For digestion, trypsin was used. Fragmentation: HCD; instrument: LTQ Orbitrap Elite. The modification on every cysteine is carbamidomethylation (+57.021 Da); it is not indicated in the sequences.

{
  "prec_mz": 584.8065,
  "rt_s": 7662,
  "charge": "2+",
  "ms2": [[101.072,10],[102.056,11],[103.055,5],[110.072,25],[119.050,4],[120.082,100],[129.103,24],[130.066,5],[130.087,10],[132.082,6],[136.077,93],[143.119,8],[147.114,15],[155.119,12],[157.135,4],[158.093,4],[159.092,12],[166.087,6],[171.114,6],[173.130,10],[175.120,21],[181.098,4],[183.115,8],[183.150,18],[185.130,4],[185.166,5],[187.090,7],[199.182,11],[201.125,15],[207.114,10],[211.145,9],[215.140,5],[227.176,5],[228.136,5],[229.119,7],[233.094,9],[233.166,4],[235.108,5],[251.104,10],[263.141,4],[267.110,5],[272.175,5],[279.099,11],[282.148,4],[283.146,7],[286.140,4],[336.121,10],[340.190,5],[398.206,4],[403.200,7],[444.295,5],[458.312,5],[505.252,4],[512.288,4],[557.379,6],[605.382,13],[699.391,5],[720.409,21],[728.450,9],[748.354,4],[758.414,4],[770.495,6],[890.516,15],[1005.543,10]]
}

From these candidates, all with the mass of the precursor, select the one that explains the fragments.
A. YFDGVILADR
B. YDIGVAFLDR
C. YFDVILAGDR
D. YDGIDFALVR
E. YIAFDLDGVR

D: YDGIDFALVR. b and y ions matched: 2 for A, 5 for B, 2 for C, 8 for D and 2 for E.

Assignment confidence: very high
What each peak is:
120.082	immonium F
136.077	immonium Y
143.119	internal GI-CO
157.135	internal AL-CO
158.093	y1-NH3
171.114	internal GI
175.120	y1
185.130	internal AL
201.125	internal ID-CO
229.119	internal ID
251.104	a2
279.099	b2
286.140	internal DGI
336.121	b3
458.312	y4
605.382	y5
720.409	y6
890.516	y8
1005.543	y9